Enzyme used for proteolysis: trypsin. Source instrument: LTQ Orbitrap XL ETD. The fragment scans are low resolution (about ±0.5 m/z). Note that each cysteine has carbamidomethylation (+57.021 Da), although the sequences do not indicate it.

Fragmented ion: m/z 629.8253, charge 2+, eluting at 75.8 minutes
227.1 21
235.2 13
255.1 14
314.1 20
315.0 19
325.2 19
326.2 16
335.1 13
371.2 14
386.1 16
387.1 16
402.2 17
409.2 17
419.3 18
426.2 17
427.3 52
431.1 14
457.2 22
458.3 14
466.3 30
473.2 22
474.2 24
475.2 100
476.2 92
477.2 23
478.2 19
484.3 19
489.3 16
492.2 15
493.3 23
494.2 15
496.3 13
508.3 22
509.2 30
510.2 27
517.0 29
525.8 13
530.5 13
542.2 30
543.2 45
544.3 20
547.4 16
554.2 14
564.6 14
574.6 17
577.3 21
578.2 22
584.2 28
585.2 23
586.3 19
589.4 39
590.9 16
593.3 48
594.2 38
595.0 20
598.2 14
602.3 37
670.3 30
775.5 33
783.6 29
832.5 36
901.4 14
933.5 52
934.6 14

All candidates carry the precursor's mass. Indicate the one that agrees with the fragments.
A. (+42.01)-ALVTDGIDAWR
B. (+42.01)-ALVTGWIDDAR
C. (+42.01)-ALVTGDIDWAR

Select B ((+42.01)-ALVTGWIDDAR).

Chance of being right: 99%
Peak annotations: y(5) = 589.4; y(6) +W = 775.5; y(7) +G = 832.5; y(8) +T = 933.5; y(9)^2 +V = 517.0; b(2) +(+42.01)-AL = 227.1; b(3) +V = 326.2; b(4) +T = 427.3; b(5) +G = 484.3; b(6) +W = 670.3; b(5)-H2O = 466.3; y(8) isotope = 934.6